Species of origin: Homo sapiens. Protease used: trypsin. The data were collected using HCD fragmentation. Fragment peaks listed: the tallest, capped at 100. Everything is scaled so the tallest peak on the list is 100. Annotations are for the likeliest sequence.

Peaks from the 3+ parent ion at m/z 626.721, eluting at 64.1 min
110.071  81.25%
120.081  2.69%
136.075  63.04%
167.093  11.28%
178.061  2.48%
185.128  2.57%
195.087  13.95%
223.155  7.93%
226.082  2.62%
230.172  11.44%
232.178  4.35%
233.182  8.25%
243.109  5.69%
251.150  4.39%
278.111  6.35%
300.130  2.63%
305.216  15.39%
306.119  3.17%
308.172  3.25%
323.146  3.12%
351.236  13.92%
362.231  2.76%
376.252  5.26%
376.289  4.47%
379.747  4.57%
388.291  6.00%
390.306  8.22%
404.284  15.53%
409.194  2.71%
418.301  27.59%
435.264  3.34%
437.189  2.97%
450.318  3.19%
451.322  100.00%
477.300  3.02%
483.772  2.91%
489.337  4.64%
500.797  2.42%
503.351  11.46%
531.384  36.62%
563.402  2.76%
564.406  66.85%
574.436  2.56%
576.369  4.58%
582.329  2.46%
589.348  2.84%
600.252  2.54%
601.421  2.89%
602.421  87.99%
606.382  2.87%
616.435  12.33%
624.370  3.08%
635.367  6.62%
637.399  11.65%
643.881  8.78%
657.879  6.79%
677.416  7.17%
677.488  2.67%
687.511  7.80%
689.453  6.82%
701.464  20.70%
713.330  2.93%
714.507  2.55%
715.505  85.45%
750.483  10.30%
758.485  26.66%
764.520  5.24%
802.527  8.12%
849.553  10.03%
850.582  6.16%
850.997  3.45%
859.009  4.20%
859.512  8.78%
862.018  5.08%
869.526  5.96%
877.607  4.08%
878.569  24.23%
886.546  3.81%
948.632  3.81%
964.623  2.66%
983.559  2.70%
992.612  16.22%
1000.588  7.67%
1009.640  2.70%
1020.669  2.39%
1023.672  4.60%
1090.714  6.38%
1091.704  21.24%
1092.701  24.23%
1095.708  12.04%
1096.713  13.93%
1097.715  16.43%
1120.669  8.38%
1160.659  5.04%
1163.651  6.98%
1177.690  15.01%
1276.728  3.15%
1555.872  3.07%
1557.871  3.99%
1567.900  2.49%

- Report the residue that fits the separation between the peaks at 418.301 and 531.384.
  The gap is 113.083, which matches leucine or isoleucine (L/I), residue mass 113.084.

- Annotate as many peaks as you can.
  451.32 is y1, 564.41 is y2, 701.46 is y3, 351.24 is y3 2+, 758.49 is y4, 379.75 is y4 2+, 886.55 is y5, 1000.59 is y6, 500.80 is y6 2+, 1163.65 is y7, 582.33 is y7 2+, 1276.73 is y8, 418.30 is b1, 531.38 is b2, 602.42 is b3, 715.51 is b4, 878.57 is b5, 992.61 is b6, 1120.67 is b7, 1177.69 is b8, 657.88 is b9 2+, 869.53 is y5-NH3, 435.26 is y5-NH3 2+, 983.56 is y6-NH3, 1160.66 is b8-NH3, 390.31 is a1, 687.51 is a4, 964.62 is a6, 167.09 is GH-CO internal, 185.13 is LA internal, 195.09 is GH internal, 223.16 is HI-CO internal, 243.11 is NQ internal, 251.15 is HI internal, 300.13 is NQG internal, 308.17 is GHI internal, 323.15 is QGH internal, 437.19 is NQGH internal, 110.07 is imm. H, 136.08 is imm. Y, 305.22 is cleaved tag

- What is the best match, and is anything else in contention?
  [+304.2071]-LLALYNQGHIK[+304.2071]
Confidence: 99%

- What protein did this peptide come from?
  Synaptic vesicle membrane protein VAT-1 homolog (VAT1, Q99536), residues 345 to 355.

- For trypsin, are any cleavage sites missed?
  No site was missed.